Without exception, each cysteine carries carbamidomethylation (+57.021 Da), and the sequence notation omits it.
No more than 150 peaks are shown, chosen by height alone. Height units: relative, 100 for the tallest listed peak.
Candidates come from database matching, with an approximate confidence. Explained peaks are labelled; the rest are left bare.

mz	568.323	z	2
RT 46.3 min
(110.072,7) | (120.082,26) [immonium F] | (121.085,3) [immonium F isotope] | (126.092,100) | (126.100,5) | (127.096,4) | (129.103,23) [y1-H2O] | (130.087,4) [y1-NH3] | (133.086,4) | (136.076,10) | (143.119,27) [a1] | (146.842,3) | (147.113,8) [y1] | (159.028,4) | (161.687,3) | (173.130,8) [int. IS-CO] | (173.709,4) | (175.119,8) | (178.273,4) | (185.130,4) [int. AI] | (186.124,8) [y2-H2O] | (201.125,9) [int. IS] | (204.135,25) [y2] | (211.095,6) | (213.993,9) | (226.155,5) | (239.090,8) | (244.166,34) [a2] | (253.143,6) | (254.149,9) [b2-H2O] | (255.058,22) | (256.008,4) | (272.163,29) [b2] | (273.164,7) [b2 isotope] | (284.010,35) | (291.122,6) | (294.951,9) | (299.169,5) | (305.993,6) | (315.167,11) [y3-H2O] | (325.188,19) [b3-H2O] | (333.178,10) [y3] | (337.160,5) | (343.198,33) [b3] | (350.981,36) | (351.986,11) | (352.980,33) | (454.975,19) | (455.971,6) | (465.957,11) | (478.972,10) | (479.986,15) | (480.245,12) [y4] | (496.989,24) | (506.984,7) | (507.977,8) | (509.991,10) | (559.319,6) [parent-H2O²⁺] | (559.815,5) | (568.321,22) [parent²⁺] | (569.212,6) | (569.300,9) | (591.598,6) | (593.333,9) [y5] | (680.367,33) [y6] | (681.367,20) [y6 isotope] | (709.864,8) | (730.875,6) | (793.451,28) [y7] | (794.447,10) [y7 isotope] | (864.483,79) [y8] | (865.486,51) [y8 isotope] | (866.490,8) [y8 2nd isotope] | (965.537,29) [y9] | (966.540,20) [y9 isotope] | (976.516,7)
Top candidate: (+42.01)-KTAISLFEGK (0.95)
Mods: acetylation on the N-terminus | Monoisotopic mass: 1134.6285 Da | Backbone bonds with an ion: 9 of 9 | Protein's organism: Homo sapiens

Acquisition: Organism of origin: Homo sapiens. Cleaved with trypsin. Fragmentation was carried out by HCD.